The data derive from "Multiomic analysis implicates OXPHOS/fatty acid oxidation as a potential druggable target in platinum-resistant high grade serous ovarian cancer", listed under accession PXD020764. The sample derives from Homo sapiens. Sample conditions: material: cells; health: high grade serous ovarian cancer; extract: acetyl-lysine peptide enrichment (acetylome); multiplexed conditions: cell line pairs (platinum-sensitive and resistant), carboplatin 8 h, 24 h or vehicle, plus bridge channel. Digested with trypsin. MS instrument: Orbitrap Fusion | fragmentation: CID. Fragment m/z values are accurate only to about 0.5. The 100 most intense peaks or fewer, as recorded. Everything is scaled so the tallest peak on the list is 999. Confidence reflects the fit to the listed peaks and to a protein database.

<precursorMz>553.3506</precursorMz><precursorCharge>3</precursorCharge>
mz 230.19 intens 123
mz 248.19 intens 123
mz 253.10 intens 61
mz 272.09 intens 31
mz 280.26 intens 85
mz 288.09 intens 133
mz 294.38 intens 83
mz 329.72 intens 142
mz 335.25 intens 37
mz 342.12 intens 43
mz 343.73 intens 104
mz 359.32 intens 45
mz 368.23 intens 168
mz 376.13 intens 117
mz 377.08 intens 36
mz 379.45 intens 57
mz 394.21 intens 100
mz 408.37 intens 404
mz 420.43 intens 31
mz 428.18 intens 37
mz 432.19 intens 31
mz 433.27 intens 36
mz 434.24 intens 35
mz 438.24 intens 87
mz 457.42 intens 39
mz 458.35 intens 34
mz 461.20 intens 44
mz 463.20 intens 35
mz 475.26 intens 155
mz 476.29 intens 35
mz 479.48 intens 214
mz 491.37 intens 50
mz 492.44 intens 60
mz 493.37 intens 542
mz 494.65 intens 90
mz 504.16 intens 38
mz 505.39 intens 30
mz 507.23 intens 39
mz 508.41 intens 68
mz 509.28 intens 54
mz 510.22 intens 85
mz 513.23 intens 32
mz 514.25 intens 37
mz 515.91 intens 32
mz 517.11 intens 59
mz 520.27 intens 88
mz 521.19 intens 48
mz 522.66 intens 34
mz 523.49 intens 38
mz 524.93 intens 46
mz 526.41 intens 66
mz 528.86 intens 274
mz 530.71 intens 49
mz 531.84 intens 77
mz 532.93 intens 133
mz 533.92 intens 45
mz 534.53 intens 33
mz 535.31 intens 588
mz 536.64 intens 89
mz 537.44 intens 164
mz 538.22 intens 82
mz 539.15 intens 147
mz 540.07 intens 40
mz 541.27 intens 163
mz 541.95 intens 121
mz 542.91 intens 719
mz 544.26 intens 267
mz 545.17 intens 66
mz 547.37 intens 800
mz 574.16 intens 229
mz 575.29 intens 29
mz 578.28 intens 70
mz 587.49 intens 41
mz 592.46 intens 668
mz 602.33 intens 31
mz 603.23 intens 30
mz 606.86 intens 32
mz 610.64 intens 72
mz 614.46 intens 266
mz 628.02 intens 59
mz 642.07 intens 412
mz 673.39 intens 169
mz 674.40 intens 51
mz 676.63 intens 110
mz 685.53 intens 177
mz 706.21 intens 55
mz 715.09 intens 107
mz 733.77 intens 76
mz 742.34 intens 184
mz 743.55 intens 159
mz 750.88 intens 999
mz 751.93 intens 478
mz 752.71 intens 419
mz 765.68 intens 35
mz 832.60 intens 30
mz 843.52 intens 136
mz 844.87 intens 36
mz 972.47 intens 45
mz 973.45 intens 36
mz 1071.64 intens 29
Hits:
* [TMT6plex]-K[TMT6plex]VEK[Acetyl]VVVSNR - secure
PTMs: a TMT 6/10/11-plex tag on the N-terminus, a TMT 6/10/11-plex tag on K1 and acetylation on K4; Formula: C68[13C]8H134N18[15N]2O20; Share of listed intensity explained: 41%; Bond coverage: 9 of 9
Fragment ions:
  376.13 y3
  475.26 y4
  574.16 y5
  288.09 y5^2+
  673.39 y6
  843.52 y7
  972.47 y8
  1071.64 y9
  536.64 y9^2+
  587.49 b1
  294.38 b1^2+
  343.73 b2^2+
  408.37 b3^2+
  493.37 b4^2+
  542.91 b5^2+
  592.46 b6^2+
  642.07 b7^2+
  685.53 b8^2+
  742.34 b9^2+
  676.63 b8-H2O^2+
  547.37 precursor-H2O^3+
  377.08 y3 isotope
  476.29 y4 isotope
  575.29 y5 isotope
  674.40 y6 isotope